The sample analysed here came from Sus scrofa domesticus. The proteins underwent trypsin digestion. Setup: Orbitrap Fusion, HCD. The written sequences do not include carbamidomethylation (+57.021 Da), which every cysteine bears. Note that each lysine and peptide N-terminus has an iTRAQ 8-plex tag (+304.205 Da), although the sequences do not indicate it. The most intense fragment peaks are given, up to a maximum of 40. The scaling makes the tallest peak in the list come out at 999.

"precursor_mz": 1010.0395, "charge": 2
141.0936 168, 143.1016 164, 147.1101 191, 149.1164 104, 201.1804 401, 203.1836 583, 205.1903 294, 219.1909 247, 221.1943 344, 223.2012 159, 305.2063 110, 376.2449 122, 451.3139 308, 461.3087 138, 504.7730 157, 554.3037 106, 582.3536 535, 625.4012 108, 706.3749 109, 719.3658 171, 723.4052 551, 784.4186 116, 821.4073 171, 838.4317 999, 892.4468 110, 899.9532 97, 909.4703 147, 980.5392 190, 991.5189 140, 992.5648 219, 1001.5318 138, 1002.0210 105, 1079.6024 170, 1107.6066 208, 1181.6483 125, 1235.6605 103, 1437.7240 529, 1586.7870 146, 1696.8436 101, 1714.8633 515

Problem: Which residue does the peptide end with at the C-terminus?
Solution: Lysine (K).

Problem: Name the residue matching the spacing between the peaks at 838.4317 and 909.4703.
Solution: Gap: 71.0386 | Match: alanine (A) | Residue mass: 71.0371

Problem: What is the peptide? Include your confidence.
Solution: RFDDAVVQSDMK
Assignment confidence: 99%

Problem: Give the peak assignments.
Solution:
mz,ion
451.3139,y1
461.3087,b1
504.7730,b6^2+
554.3037,b7^2+
582.3536,y2
706.3749,b3-NH3
719.3658,b10^2+
723.4052,b3
784.4186,y4
821.4073,b4-NH3
838.4317,b4
892.4468,b5-NH3
909.4703,b5
991.5189,b6-NH3
1001.5318,parent-NH3^2+
1107.6066,b7
1181.6483,y8
1235.6605,b8
1437.7240,b10

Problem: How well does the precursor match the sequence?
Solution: We calculate m/z 1010.0431, so the error is -3.6 ppm.